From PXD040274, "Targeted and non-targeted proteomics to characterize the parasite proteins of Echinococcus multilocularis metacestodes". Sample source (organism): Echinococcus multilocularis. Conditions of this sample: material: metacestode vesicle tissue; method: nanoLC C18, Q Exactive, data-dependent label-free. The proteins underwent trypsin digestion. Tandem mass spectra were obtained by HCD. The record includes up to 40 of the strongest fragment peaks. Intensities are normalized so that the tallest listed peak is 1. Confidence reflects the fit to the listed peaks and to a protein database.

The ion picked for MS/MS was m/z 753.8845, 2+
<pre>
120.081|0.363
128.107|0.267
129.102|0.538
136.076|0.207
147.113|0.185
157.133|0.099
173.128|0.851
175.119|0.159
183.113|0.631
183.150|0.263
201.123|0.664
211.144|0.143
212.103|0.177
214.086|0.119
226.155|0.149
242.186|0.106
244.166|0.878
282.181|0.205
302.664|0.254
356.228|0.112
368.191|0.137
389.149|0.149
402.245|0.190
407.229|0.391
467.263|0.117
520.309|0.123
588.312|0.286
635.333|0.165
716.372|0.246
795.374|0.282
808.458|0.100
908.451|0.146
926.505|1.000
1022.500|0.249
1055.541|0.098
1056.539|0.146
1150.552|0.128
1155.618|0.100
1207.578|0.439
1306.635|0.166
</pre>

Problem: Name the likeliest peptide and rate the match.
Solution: {"VTVGGANLC[Carbamidomethyl]DIYPK": "99%"}

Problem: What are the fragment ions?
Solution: 244.166 y2; 173.128 a2; 201.123 b2; 183.113 b2-H2O; 129.102 y1-H2O; 1207.578 y11; 407.229 y3; 795.374 y6; 1022.500 y8; 136.076 immonium Y; 282.181 b3-H2O; 147.113 y1; 1306.635 y12; 635.333 y5; 389.149 int(LC[Carbamidomethyl]D); 226.155 y2-H2O; 908.451 y7; 1150.552 y10; 520.309 y4; 467.263 b6-H2O
Probable second peptide in the scan: LKNPNVAAFM[Oxidation]VEPIQGEAGVR (3+, m/z 752.73): 175.119 y1; 242.186 b2; 356.228 b3; 402.245 y4; 588.312 y6; 716.372 y7; 926.505 y9; 1055.541 y10